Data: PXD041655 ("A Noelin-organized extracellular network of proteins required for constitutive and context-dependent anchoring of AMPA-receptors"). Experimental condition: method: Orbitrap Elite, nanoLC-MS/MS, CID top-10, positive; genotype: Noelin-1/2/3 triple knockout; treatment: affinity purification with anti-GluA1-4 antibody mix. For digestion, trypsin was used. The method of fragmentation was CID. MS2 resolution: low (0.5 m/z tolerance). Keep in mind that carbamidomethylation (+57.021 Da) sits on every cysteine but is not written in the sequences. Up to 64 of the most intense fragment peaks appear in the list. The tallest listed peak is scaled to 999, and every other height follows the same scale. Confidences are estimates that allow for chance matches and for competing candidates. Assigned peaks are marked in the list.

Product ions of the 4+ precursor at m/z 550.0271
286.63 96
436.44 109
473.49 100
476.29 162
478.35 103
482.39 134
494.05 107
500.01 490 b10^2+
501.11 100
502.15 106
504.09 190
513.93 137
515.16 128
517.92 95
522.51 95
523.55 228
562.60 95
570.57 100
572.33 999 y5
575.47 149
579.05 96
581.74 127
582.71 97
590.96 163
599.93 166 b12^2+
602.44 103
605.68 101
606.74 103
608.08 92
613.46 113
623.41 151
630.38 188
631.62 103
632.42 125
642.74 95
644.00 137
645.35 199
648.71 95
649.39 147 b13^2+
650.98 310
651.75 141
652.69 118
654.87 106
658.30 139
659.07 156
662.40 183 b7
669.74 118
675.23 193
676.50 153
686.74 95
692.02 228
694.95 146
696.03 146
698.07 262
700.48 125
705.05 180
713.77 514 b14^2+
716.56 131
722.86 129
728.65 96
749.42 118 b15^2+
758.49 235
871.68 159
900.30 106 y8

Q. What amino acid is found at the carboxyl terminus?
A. That is lysine (K).

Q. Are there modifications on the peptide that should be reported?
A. The answer is no.

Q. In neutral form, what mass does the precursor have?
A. Taking the proton mass 1.00728 off the m/z and then multiplying by 4 gives 2196.079 Da.

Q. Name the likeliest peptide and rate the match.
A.
1) SSLATMAHAQSLVEAQPNVDK, almost certain, 99%